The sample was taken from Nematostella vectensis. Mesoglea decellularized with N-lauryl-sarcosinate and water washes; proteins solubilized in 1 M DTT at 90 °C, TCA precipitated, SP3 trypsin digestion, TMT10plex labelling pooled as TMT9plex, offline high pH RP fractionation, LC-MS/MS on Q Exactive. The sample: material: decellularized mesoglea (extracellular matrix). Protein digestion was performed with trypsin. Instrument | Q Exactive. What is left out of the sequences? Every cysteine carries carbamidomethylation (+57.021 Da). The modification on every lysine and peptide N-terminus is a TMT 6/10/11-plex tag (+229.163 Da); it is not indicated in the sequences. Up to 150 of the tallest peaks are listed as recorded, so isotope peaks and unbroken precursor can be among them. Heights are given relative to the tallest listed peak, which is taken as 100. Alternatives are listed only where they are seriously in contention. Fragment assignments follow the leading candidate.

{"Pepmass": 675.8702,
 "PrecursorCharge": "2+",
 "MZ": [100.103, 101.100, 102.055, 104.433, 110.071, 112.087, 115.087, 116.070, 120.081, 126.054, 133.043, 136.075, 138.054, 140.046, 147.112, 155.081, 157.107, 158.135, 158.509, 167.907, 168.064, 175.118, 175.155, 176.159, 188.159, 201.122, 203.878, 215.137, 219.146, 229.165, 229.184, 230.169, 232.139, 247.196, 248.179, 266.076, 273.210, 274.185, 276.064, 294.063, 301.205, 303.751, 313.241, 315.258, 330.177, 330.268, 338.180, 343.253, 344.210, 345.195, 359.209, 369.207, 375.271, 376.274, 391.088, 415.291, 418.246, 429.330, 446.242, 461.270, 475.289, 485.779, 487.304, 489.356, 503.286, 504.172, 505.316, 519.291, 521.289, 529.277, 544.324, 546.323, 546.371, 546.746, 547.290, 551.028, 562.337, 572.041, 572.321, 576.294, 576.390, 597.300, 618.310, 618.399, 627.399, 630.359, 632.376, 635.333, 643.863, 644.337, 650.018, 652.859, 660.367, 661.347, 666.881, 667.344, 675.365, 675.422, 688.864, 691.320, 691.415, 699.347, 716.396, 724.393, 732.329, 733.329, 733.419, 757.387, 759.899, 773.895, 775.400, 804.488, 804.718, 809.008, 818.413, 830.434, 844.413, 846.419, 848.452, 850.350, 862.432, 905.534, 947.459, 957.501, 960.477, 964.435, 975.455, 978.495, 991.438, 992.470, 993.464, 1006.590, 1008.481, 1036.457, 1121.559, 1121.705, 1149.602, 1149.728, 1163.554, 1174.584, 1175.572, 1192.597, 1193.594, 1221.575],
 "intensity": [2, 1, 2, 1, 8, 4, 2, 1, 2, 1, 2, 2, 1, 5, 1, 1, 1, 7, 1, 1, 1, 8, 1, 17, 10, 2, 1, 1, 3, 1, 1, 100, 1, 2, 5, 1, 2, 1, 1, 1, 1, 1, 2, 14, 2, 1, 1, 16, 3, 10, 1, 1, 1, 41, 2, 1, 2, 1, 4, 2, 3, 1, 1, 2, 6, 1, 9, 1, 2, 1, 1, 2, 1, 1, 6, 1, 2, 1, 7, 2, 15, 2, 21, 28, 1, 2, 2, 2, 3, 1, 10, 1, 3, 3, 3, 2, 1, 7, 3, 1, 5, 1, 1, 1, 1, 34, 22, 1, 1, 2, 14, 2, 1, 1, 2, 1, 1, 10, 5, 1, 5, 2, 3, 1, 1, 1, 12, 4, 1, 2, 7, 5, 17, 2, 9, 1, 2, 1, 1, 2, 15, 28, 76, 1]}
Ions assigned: 376.274 is y1 +K | 505.316 is y2 +E | 618.399 is y3 +L | 733.419 is y4 +D | 848.452 is y5 +D | 1008.481 is y6 +C | 343.253 is b1 +L | 503.286 is b2 +C | 618.310 is b3 +D | 733.329 is b4 +D | 846.419 is b5 +L | 975.455 is b6 +E | 487.304 is y2-H2O | 716.396 is y4-NH3 | 830.434 is y5-H2O | 315.258 is a1 | 475.289 is a2 | 947.459 is a6 | 391.088 is int(CDD) | 504.172 is int(CDDL) | 102.055 is imm(E) | 133.043 is imm(C(cam)) | 230.169 is intact tag
Top candidate: LCDDLEK
Confidence: very high
Alternatives: none
Mods: only the fixed ones | Elemental formula: C52[13C]8H101N11[15N]2O19S | Calculated monoisotopic mass: 1349.7266 Da | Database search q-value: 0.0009